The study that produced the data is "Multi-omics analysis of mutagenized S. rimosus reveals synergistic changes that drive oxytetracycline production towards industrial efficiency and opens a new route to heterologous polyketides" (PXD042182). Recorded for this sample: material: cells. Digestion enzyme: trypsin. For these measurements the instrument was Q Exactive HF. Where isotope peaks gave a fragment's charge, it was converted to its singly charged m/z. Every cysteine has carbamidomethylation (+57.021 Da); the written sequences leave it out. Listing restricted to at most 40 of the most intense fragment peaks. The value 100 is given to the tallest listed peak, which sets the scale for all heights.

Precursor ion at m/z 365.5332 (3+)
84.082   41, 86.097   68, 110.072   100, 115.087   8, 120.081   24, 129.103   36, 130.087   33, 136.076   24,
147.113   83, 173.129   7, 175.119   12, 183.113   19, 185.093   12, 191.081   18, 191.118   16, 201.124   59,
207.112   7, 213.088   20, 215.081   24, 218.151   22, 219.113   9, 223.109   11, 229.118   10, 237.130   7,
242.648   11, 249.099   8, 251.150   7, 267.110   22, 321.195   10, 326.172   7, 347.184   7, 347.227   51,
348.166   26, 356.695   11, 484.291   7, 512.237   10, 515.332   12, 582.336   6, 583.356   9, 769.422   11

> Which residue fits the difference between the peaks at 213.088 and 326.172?
The distance between the peaks is 113.084, which fits the residue mass of leucine or isoleucine (L/I), 113.084.

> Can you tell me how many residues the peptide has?
The peptide has 10 residues.

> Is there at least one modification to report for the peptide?
The answer is no.

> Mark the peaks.
147.113 [y1 +K] | 347.227 [y3 +SL] | 484.291 [y4 +H] | 242.648 [y4^2] | 583.356 [y5 +V] | 769.422 [y7 +AD] | 213.088 [b2 +PD] | 326.172 [b3 +L] | 512.237 [b5 +AD] | 129.103 [y1-H2O] | 130.087 [y1-NH3] | 185.093 [a2] | 173.129 [int. SL-CO] | 183.113 [int. SL-H2O] | 201.124 [int. SL] | 229.118 [int. DL] | 84.082 [imm K-NH3] | 86.097 [imm L/I] | 110.072 [imm H]

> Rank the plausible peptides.
PDLADVHSLK - 0.99

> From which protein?
6-phosphogluconate dehydrogenase, decarboxylating (gnd, A0ABY3Z2N1), residues 33 to 42.

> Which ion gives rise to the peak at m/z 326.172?
For m/z 326.172, the assignment is b3: the first 3 residues (PDL), charge 1+.